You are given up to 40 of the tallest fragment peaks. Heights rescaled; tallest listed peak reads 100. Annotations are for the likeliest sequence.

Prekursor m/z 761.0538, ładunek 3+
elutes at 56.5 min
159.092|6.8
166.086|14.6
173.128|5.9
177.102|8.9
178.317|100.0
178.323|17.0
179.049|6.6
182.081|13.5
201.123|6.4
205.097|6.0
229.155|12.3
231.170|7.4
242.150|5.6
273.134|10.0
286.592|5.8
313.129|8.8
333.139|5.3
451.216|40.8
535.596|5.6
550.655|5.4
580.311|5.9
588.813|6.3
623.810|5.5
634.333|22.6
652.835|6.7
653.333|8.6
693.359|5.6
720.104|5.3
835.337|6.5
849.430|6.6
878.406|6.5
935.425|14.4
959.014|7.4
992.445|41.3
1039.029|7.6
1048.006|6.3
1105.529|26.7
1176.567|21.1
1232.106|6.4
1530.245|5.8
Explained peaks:
179.049,y1 +C(cam)
634.333,y5
878.406,y7 +ED
935.425,y8 +G
992.445,y9 +G
1105.529,y10 +L
1176.567,y11 +A
652.835,y12 2+ +K
959.014,y18 2+
1039.029,y19 2+ +C(cam)
205.097,b2 +GF
849.430,b8
588.813,b11 2+ +QKA
177.102,a2
242.150,internal ALG
653.333,y12 2+ isotope
Best candidate: GFC(cam)KGSVIQKALGGEDVRVTC(cam)
ID confidence: confident, 99%
Modified residues: carbamidomethylation on C3 and carbamidomethylation on C21; Precursor error: +1.8 ppm; Bond coverage: 11 of 20; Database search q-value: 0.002; Species: Bos taurus; Termini: one end was not made by the enzyme; Order not fixed by the main ion series: G1-F2, K4-I8, E15-D16, V17-T20

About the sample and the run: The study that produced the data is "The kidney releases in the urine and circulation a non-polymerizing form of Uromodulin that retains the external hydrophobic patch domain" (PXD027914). Species of origin: Homo sapiens. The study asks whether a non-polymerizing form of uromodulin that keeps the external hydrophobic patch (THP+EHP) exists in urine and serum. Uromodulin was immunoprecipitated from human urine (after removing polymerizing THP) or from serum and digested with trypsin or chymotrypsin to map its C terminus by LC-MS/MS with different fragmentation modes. Conditions of this sample: method: Orbitrap Fusion Lumos, chymotrypsin digest, EThcD. The protease used was chymotrypsin. Fragmentation technique: HCD.